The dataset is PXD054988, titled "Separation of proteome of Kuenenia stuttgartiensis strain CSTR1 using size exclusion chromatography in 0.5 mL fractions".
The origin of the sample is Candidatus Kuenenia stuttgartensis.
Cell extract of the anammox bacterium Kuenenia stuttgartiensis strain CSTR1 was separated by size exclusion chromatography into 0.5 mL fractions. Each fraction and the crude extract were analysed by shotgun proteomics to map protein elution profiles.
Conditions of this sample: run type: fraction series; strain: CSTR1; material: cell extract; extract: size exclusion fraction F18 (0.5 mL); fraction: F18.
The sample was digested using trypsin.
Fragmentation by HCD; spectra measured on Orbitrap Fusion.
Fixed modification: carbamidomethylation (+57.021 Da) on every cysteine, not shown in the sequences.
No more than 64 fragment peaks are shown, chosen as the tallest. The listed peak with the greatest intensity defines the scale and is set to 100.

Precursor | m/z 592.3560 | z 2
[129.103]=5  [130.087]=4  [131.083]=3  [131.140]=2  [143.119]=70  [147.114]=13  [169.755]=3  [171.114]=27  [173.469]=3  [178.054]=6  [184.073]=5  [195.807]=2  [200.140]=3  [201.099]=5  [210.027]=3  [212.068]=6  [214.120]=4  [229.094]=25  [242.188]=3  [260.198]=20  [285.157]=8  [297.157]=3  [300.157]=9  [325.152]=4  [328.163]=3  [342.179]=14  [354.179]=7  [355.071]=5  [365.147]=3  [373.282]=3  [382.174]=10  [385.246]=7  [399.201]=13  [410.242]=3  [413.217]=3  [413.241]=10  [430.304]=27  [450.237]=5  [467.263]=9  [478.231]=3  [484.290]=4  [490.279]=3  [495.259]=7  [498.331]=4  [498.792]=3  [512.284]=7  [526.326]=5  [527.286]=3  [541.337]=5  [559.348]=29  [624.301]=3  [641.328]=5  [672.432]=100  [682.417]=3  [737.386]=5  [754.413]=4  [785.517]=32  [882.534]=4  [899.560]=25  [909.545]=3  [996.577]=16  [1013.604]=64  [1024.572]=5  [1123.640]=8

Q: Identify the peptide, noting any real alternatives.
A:
* AVNNILEGILK 0.99

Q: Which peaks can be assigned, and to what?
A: y1 at 147.114 | y2 at 260.198 | y3 at 373.282 | y4 at 430.304 | y5 at 559.348 | y6 at 672.432 | y7 at 785.517 | y8 at 899.560 | y9 at 1013.604 | b2 at 171.114 | b3 at 285.157 | b4 at 399.201 | b5 at 512.284 | b7 at 754.413 | y1-H2O at 129.103 | y1-NH3 at 130.087 | y2-H2O at 242.188 | y5-H2O at 541.337 | y8-NH3 at 882.534 | y9-NH3 at 996.577 | y9-NH3^2 at 498.792 | b4-NH3 at 382.174 | b5-NH3 at 495.259 | b7-NH3 at 737.386 | a2 at 143.119 | a5 at 484.290 | internal NN-CO at 201.099 | internal VN at 214.120 | internal NN at 229.094 | internal LEG at 300.157 | internal VNN at 328.163 | internal NNI at 342.179 | internal ILEG at 413.241

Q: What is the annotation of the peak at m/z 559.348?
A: The signal at m/z 559.348 corresponds to y5, namely the last 5 residues (EGILK), charge 1+.

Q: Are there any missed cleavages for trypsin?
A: None present.

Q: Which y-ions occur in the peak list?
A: y1, y2, y3, y4, y5, y6, y7, y8 and y9.

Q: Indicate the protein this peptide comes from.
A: Cytochrome c (kuste4313, Q1Q4Z1, Kuenenia stuttgartiensis), residues 77 to 87 (other genes whose proteins hold it: 2).